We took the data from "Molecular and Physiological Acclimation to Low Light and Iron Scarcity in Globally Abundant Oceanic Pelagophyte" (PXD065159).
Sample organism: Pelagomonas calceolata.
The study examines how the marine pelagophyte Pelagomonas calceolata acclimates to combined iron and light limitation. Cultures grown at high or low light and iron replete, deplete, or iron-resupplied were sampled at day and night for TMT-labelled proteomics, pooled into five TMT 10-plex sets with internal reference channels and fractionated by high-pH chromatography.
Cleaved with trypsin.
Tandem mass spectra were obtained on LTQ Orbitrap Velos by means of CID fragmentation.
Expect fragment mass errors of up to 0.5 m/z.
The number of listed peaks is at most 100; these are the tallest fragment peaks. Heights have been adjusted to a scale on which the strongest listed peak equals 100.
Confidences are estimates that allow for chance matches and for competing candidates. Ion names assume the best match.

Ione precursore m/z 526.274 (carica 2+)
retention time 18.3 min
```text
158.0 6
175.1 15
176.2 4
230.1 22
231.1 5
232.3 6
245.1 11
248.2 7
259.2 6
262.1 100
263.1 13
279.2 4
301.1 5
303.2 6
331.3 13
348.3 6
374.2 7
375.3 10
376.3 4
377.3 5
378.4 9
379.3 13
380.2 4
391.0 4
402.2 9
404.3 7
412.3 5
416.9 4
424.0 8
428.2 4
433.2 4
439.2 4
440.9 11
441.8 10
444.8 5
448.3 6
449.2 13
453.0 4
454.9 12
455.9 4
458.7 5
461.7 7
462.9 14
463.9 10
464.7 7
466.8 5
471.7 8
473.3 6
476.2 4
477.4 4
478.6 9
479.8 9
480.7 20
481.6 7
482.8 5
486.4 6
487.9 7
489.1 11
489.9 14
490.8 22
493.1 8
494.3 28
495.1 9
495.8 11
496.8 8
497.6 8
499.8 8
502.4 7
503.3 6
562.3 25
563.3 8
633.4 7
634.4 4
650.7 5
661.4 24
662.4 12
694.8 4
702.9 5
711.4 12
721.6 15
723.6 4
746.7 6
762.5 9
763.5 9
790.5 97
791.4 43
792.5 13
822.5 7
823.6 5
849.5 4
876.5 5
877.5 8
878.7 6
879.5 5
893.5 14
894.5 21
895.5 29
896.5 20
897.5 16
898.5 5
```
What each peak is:
262.1	y2
790.5	b5
791.4	b5 iso1
562.3	b3
661.4	b4
175.1	y1
331.3	b1
662.4	b4 iso1
402.2	b2
877.5	b6
563.3	b3 iso1
303.2	a1
473.3	y4-NH3
Proposed peptide: [+229.1629]-TAC[+57.0215]VESR [98%]
Mods: a TMT 6/10/11-plex tag on the N-terminus and carbamidomethylation on C3; Chemical formula: C39[13C]4H75N12[15N]O15S; Bonds covered: 6 of 6; Neutral mass: 1050.533 Da